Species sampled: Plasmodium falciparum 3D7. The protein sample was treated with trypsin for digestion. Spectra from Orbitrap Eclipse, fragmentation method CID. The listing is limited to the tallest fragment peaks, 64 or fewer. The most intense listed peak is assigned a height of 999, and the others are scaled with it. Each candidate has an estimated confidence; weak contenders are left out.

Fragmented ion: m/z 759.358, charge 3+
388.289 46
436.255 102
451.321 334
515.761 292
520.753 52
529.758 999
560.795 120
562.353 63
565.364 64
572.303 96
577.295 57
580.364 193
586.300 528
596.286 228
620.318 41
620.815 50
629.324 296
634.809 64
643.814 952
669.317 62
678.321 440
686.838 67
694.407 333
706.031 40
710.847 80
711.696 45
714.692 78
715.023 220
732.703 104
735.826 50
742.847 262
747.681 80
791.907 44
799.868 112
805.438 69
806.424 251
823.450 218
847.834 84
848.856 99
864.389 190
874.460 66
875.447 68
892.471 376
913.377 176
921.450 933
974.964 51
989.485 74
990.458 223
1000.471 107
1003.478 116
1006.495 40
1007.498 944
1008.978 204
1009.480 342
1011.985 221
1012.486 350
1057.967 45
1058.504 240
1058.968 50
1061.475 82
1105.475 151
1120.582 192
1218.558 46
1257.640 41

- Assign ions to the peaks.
  * 529.76 = b6^2+
* 643.81 = b8^2+
* 1007.50 = y6-H3PO4
* 921.45 = b5
* 586.30 = b7^2+
* 892.47 = y5-H3PO4
* 451.32 = y1
* 694.41 = y3
* 629.32 = y8-H3PO4^2+
* 742.85 = b10-H3PO4^2+
* 806.42 = b4
* 1058.50 = b6
* 596.29 = b2
* 823.45 = y4
* 580.36 = y2
* 1120.58 = y7-H3PO4
* 864.39 = b12-H3PO4^2+
* 913.38 = b12^2+
* 1105.48 = y6
* 560.80 = y7-H3PO4^2+
* 799.87 = b11-H3PO4^2+
* 436.26 = b1
* 848.86 = b11^2+
* 805.44 = y4-H2O
* 686.84 = y9-H3PO4^2+
* 634.81 = b8-H2O^2+
* 562.35 = y2-H2O
* 577.30 = b7-H2O^2+
* 520.75 = b6-H2O^2+
* 735.83 = y9^2+
* 1218.56 = y7
* 791.91 = y11-H3PO4^2+
* 1257.64 = y8-H3PO4

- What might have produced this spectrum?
  [TMTpro]-MC[Carbamidomethyl]PLDHIDS[Phospho]ENEK[TMTpro] (confidence 99%)

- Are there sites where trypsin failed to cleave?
  Missed sites: 0.

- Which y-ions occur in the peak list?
  y1, y2, y3, y4, y6, y7 and y9.

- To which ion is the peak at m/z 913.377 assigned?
  Peak m/z 913.377 -> b12^2+: the first 12 residues (MCPLDHIDSENE), charge 2+.